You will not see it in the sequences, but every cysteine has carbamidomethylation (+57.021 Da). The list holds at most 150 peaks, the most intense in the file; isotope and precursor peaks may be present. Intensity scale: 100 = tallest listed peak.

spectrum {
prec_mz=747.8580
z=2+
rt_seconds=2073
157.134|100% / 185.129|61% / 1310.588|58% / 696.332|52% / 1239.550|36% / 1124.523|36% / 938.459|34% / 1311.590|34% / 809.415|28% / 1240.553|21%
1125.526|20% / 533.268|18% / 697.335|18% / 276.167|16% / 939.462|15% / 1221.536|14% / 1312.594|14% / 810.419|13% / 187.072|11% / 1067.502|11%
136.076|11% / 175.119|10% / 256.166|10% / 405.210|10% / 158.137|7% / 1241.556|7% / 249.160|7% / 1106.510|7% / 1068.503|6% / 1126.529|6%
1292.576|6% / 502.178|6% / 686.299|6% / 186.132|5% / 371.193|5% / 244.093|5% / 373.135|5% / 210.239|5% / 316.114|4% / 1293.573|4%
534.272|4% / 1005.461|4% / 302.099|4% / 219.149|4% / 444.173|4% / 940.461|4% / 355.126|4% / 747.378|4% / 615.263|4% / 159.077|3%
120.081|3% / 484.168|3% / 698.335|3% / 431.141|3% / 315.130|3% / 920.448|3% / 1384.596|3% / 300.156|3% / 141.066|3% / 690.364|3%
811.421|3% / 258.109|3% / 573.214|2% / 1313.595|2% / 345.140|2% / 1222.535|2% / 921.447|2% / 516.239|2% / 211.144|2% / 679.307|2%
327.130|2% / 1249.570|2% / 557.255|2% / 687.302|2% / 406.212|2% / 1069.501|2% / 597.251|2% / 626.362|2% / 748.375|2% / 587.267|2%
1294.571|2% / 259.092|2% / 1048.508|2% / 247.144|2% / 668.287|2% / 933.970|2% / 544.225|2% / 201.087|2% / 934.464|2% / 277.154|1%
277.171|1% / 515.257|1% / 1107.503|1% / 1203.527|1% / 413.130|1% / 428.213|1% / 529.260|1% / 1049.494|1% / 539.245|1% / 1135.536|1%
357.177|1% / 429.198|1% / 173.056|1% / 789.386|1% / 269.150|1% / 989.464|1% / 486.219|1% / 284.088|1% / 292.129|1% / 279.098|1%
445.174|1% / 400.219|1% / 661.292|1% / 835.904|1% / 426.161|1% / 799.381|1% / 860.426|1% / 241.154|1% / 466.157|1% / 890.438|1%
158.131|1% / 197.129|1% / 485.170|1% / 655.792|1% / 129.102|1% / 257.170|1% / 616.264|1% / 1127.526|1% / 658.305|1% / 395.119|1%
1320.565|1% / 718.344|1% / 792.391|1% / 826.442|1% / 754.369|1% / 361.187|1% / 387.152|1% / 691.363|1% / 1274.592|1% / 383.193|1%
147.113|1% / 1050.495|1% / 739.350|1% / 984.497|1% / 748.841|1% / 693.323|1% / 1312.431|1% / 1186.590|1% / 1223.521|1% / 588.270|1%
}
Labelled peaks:
| m/z | ion |
|---|---|
| 175.119 | y1 |
| 276.167 | y2 |
| 405.210 | y3 |
| 533.268 | y4 |
| 696.332 | y5 |
| 809.415 | y6 |
| 938.459 | y7 |
| 1067.502 | y8 |
| 1124.523 | y9 |
| 1239.550 | y10 |
| 1310.588 | y11 |
| 655.792 | y11 2+ |
| 185.129 | b2 |
| 256.166 | b3 |
| 371.193 | b4 |
| 428.213 | b5 |
| 557.255 | b6 |
| 686.299 | b7 |
| 799.381 | b8 |
| 515.257 | y4-H2O |
| 516.239 | y4-NH3 |
| 679.307 | y5-NH3 |
| 792.391 | y6-NH3 |
| 920.448 | y7-H2O |
| 1049.494 | y8-H2O |
| 1106.510 | y9-H2O |
| 1221.536 | y10-H2O |
| 1292.576 | y11-H2O |
| 539.245 | b6-H2O |
| 668.287 | b7-H2O |
| 157.134 | a2 |
| 400.219 | a5 |
| 529.260 | a6 |
| 658.305 | a7 |
| 739.350 | precursor-NH3 2+ |
| 159.077 | internal-AD-CO |
| 173.056 | internal-DG |
| 187.072 | internal-AD |
| 244.093 | internal-ADG |
| 249.160 | internal-IY-CO |
| 258.109 | internal-QE |
| 259.092 | internal-EE |
| 277.154 | internal-IY |
| 284.088 | internal-DGE-H2O |
| 292.129 | internal-YQ |
| 300.156 | internal-IAD |
| 302.099 | internal-DGE |
| 316.114 | internal-GEE |
| 357.177 | internal-IADG |
| 373.135 | internal-ADGE |
| 429.198 | internal-GEEI |
| 431.141 | internal-DGEE |
| 136.076 | imm. Y |
| 158.137 | a2 13C |
| 186.132 | b2 13C |
| 257.170 | b3 13C |
| 277.171 | y2 13C |
| 406.212 | y3 13C |
| 534.272 | y4 13C |
| 687.302 | b7 13C |
| 697.335 | y5 13C |
| 698.335 | y5 13C2 |
| 810.419 | y6 13C |
| 811.421 | y6 13C2 |
| 921.447 | y7-H2O 13C |
| 939.462 | y7 13C |
| 940.461 | y7 13C2 |
| 1050.495 | y8-H2O 13C |
| 1068.503 | y8 13C |
| 1069.501 | y8 13C2 |
| 1125.526 | y9 13C |
| 1126.529 | y9 13C2 |
| 1127.526 | y9 13C3 |
| 1222.535 | y10-H2O 13C |
| 1240.553 | y10 13C |
| 1241.556 | y10 13C2 |
| 1293.573 | y11-H2O 13C |
| 1294.571 | y11-H2O 13C2 |
| 1311.590 | y11 13C |
| 1312.594 | y11 13C2 |
| 1313.595 | y11 13C3 |
Likeliest peptide: AIADGEEIYQETR
Confidence: very strong, 99%
Theoretical neutral mass: 1493.6998 Da; Precursor mass error: +1.1 ppm; Intensity explained: 88%; From protein: Aspartyl/glutamyl-tRNA(Asn/Gln) amidotransferase subunit B (gatB, P74215); Protein's organism: Synechocystis sp.; Measured neutral mass: 1493.701 Da

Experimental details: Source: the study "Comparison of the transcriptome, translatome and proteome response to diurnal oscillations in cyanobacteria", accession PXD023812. The sample derives from Synechocystis sp. PCC 6803 substr. GT-I. The peptides result from digestion with trypsin. For these measurements the instrument was Q Exactive HF and fragmentation was done by HCD.